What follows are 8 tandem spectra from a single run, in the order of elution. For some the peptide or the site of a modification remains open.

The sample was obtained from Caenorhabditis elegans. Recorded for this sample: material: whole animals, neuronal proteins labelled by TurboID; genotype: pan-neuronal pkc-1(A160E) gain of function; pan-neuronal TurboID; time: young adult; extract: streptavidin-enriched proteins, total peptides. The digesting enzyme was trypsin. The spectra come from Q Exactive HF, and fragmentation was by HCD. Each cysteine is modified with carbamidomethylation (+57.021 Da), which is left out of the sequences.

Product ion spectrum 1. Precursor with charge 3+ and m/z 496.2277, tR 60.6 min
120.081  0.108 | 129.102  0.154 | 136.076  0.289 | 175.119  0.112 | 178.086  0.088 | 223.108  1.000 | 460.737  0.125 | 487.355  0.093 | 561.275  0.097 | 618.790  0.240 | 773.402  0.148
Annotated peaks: 175.119 (y1+), 773.402 (y7+), 460.737 (y8++), 561.275 (y11++), 618.790 (y12++), 223.108 (a2+), 120.081 (imm(F)), 136.076 (imm(Y))
Rank 1: SYDGGSFGGQNNKR
Match confidence: 90%
Formula: C61H91N21O23
Matched intensity: 86%
Bond coverage: 5 of 13

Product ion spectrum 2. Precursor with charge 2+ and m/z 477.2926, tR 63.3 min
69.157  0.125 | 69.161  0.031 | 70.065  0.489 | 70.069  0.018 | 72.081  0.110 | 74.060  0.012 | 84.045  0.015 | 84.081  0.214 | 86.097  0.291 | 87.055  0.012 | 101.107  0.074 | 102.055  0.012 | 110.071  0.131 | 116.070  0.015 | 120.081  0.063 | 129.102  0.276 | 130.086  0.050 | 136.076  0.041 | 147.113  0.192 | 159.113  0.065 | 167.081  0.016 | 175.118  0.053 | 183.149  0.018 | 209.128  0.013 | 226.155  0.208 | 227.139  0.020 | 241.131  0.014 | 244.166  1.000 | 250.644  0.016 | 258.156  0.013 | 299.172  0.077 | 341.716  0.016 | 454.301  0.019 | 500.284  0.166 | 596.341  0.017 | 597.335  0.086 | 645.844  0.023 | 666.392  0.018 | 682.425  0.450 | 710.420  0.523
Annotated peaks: 147.113 (y1+), 244.166 (y2+), 454.301 (y4+), 258.156 (b2+), 500.284 (b4+), 250.644 (b4++), 597.335 (b5+), 299.172 (b5++), 710.420 (b6+), 129.102 (y1-H2O+), 130.086 (y1-NH3+), 226.155 (y2-H2O+), 227.139 (y2-NH3+), 241.131 (b2-NH3+), 74.060 (a1+), 682.425 (a6+), 70.065 (imm(P)), 84.045 (imm(E-H2O)), 84.081 (imm(K-NH3)), 86.097 (imm(L/I)), 101.107 (imm(K)), 102.055 (imm(E))
Rank 1: TRIEPIPK
Match confidence: 99%
Formula: C43H76N12O12
Matched intensity: 84%
Bond coverage: 5 of 7

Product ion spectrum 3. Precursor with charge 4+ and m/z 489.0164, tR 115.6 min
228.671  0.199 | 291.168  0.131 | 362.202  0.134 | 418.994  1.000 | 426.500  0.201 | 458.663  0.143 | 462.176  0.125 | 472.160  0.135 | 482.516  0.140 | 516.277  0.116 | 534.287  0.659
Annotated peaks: 291.168 (y3+), 362.202 (y4+), 534.287 (y6+), 516.277 (y6-H2O+)
Rank 1: AKDLNKEVFNFLATAGSK
Match confidence: 60%
Not ruled out: something else, probability 40%

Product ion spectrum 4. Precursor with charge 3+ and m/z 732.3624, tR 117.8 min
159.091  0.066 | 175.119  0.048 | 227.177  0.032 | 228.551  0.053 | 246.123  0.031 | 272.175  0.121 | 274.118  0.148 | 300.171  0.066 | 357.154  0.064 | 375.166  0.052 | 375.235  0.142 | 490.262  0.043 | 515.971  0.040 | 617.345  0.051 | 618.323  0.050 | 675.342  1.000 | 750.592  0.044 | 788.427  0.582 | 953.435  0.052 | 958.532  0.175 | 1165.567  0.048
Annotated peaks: 175.119 (y1+), 375.235 (y3+), 490.262 (y4+), 618.323 (y5+), 675.342 (y6+), 788.427 (y7+), 958.532 (y9+), 274.118 (b2+), 375.166 (b3+), 357.154 (b3-H2O+), 246.123 (a2+), 227.177 (IL internal), 159.091 (imm(W))
Rank 1: SWTIQYGSGDAAGILGQDTVR
Match confidence: 90%
Formula: C95H147N27O33
Matched intensity: 84%
Bond coverage: 9 of 20

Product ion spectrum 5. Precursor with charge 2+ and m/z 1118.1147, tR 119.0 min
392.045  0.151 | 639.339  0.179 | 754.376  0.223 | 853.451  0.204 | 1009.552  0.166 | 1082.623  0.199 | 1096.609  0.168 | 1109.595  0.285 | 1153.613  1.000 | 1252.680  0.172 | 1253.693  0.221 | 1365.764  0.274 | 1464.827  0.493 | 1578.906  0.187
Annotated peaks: 639.339 (y5+), 853.451 (y7+), 1009.552 (y9+), 1096.609 (y10+), 1153.613 (y11+), 1252.680 (y12+), 1365.764 (y13+), 1464.827 (y14+), 1082.623 (b10+), 754.376 (b7-NH3+), 1578.906 (b16-H2O+), 1109.595 (p-NH3++), 1253.693 (y12+ iso1)
Rank 1: QSAQDKIVLVGSGVTLYESLK
Match confidence: 90%
Formula: C99H167N25O33
Matched intensity: 96%
Bond coverage: 8 of 20

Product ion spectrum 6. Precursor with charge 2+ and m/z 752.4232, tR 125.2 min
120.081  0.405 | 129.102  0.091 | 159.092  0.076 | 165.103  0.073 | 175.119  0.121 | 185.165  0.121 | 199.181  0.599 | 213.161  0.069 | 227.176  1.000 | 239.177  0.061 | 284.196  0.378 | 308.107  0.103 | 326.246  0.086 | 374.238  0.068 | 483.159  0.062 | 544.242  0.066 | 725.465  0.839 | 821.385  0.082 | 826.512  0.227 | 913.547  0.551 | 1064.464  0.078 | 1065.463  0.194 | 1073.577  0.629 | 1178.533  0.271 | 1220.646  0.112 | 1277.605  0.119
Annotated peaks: 175.119 (y1+), 725.465 (y7+), 826.512 (y8+), 913.547 (y9+), 1073.577 (y10+), 1220.646 (y11+), 284.196 (b3+), 185.165 (LV-CO internal), 213.161 (LV internal), 308.107 (FC internal), 120.081 (imm(F))
Rank 1: LGLFCSTPGIALVR
Match confidence: 90%
Formula: C68H114N18O18S
Matched intensity: 55%
Bond coverage: 6 of 13

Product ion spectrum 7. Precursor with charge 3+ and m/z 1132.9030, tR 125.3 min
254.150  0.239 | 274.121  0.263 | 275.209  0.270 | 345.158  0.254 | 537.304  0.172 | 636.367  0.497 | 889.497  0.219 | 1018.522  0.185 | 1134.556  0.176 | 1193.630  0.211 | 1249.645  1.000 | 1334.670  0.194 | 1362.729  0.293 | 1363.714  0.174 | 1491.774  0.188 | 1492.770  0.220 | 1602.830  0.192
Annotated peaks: 275.209 (y2+), 537.304 (y4+), 636.367 (y5+), 1249.645 (y11+), 1362.729 (y12+), 1491.774 (y13+), 274.121 (b2+), 345.158 (b3+), 1492.770 (y13+ iso1)
Rank 1: ICAPAVNLLGHCDSVAVQEIGDENVVVFDKK
Match confidence: 90%
Formula: C147H238N40O48S2
Matched intensity: 66%
Bond coverage: 8 of 30

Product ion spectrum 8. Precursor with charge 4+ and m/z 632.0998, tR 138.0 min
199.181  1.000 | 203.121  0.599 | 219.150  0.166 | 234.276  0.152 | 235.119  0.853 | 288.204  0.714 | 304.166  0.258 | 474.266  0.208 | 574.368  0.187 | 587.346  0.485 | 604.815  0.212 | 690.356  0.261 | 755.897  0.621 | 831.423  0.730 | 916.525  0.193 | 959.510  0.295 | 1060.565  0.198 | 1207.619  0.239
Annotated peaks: 288.204 (y2+), 474.266 (y4+), 587.346 (y5+), 831.423 (y7+), 959.510 (y8+), 1060.565 (y9+), 1207.619 (y10+), 755.897 (y13++), 574.368 (b5+), 916.525 (b8+), 199.181 (a2+), 235.119 (PH internal), 304.166 (VGF internal), 690.356 (PHIVEN internal)
Rank 1: LLPHIVENVGFVFTKEDLGEIR
Match confidence: 90%
Formula: C117H185N29O33
Matched intensity: 85%
Bond coverage: 10 of 21